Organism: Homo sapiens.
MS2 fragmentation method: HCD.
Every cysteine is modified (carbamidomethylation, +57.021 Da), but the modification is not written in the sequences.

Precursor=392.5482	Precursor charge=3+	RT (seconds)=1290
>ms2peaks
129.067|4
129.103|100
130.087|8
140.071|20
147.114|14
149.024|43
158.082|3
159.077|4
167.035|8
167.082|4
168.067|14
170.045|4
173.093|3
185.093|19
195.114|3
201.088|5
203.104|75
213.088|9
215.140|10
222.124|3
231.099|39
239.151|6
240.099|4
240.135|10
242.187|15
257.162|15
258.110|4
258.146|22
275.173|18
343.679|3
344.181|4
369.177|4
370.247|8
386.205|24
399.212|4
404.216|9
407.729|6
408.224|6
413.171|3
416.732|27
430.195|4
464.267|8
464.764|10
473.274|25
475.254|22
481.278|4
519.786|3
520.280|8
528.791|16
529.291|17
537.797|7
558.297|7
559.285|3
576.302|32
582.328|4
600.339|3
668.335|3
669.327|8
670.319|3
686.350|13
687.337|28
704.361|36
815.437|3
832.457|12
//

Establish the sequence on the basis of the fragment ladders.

Neutral precursor mass: 1174.623 Da, from m/z 392.5482 at charge 3+.

Here is the y series, read from the C-terminus and starting from water plus a proton (19.018):
y1 147.114: +128.096 = K
y2 275.173: +128.059 = Q
y3 404.216: +129.043 = E
y4 475.254: +71.038 = A
y5 576.302: +101.048 = T
y6 704.361: +128.059 = Q
y7 832.457: +128.096 = K
Delta (MH+ - last y): 343.17 = an open gap

Series: b; read from: N-terminus; start: a proton (1.007):
b2 231.099: +230.092 = possibly E + T, or M + V (order not shown)
b3 344.181: +113.082 = L/I
b5 600.339: +256.158 = possibly K + Q (order not shown)

From these steps alone: <230.092>LKQTAEQK. Read L as L or I.

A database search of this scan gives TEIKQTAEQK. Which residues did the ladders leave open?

230.092: TE, 230.090 by calculation
Calculated mass 1174.619 Da; observed 1174.623 Da.

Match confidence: 0.99
Ions assigned:
129.103 y1-H2O+
203.104 a2+
231.099 b2+
704.361 y6+
576.302 y5+
687.337 y6-NH3+
416.732 y7++
473.274 y8++
386.205 y3-H2O+
475.254 y4+
258.146 y2-NH3+
275.173 y2+
529.291 y9-H2O++ isotope
528.791 y9-H2O++
242.187 IK internal
257.162 y2-H2O+
147.114 y1+
686.350 y6-H2O+
832.457 y7+
464.764 y8-NH3++
213.088 b2-H2O+
404.216 y3+
130.087 y1-NH3+
464.267 y8-H2O++
370.247 IKQ internal
537.797 y9++
558.297 y5-H2O+
407.729 y7-H2O++
201.088 AE internal
344.181 b3+
240.099 EQ-H2O internal
258.110 EQ internal
582.328 b5-H2O+
430.195 QTAE internal
173.093 TA internal
600.339 b5+
343.679 y6-H2O++
815.437 y7-NH3+